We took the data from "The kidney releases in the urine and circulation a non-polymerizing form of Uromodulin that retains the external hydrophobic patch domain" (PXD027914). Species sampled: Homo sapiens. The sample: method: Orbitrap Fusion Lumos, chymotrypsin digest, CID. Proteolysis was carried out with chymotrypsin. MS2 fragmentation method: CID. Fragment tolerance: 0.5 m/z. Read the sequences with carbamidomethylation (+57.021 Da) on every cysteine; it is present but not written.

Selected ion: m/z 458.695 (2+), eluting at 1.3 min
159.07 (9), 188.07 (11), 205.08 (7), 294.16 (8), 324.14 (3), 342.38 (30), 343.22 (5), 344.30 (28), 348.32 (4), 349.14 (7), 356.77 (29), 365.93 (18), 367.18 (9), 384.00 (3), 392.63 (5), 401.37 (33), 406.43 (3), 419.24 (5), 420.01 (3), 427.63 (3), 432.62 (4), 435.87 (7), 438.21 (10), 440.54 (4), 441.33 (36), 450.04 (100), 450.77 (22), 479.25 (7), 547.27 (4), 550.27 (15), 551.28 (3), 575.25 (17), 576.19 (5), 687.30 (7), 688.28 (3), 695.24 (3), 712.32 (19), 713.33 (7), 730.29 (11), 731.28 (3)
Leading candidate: DNHAHHW (confident)
Mods: none
Formula: C40H49N15O11
Share of listed intensity explained: 72%
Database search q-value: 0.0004
Protein match: Complement C1r subcomponent-like protein (C1RL, Q9NZP8)
Position in protein: 444-450
Protein's organism: Homo sapiens
Ion assignments:
- y1, 205.08
- y2, 342.38
- y3, 479.25
- y4, 550.27
- y5, 687.30
- y5^2, 344.30
- y6^2, 401.37
- b3, 367.18
- b4, 438.21
- b5, 575.25
- b6, 712.32
- b6^2, 356.77
- y1-NH3, 188.07
- y2-H2O, 324.14
- b3-H2O, 349.14
- b6-NH3, 695.24
- a5, 547.27
- precursor-H2O^2, 450.04
- W immonium, 159.07
- y4+i, 551.28
- b5+i, 576.19
- y5+i, 688.28
- b6+i, 713.33